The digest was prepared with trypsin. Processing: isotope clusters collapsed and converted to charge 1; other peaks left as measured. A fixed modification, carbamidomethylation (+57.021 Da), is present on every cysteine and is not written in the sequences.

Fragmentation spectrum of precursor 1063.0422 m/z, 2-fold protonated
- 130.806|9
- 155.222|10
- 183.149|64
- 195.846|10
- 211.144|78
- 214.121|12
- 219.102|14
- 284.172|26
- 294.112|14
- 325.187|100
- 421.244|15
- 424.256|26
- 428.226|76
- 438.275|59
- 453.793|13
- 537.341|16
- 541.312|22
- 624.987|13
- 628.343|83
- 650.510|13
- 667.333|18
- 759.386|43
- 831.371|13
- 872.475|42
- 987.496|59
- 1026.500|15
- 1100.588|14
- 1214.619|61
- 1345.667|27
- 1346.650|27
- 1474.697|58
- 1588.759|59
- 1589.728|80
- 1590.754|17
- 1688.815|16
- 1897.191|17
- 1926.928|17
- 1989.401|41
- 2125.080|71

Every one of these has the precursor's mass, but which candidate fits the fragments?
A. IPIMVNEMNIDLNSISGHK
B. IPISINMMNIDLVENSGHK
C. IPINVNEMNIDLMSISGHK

C: IPINVNEMNIDLMSISGHK. The counts of b and y ions that match are 5 for A, 3 for B and 15 for C.

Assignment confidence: 99%
Explained peaks: 284.17: y2, 428.23: y4, 541.31: y5, 628.34: y6, 759.39: y7, 872.48: y8, 987.50: y9, 1100.59: y10, 1214.62: y11, 1345.67: y12, 1474.70: y13, 1588.76: y14, 211.14: b2, 438.28: b4, 537.34: b5, 421.24: b4-17, 183.15: a2, 2125.08: parent, 214.12: internal-NV, 325.19: internal-PIN, 424.26: internal-PINV